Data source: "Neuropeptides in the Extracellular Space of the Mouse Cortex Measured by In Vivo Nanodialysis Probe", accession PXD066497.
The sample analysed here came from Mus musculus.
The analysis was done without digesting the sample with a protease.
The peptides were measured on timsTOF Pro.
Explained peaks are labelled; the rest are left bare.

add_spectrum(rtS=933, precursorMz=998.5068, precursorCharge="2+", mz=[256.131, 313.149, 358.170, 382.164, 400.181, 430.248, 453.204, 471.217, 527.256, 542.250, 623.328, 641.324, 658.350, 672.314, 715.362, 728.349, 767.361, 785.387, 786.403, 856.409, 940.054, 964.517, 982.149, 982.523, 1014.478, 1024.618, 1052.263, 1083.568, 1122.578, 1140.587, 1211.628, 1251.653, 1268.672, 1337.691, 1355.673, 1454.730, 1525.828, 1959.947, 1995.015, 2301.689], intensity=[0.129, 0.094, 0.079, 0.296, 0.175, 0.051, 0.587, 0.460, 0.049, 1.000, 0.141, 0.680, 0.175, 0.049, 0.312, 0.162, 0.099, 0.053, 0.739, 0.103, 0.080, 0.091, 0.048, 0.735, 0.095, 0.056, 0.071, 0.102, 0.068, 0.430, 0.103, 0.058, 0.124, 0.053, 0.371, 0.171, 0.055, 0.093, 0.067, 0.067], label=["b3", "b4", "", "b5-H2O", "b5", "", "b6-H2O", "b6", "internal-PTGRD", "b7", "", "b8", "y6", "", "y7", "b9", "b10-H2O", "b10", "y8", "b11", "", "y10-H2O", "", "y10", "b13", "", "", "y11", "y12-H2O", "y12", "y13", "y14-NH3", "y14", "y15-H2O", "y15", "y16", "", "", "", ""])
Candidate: [Acetyl]-AAAGSAAVSGAGTPVAGPTGRDL (confident)
Molecular formula: C83H138N26O31
Precursor error: -1.5 ppm
Matched intensity: 90%
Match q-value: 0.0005
Source protein: SNARE-associated protein Snapin (Snapin, Q9Z266)
Residues: 2-24
Taxon: Mus musculus
Order not shown by the fragments: A1-A3, P14-V15, P18-L23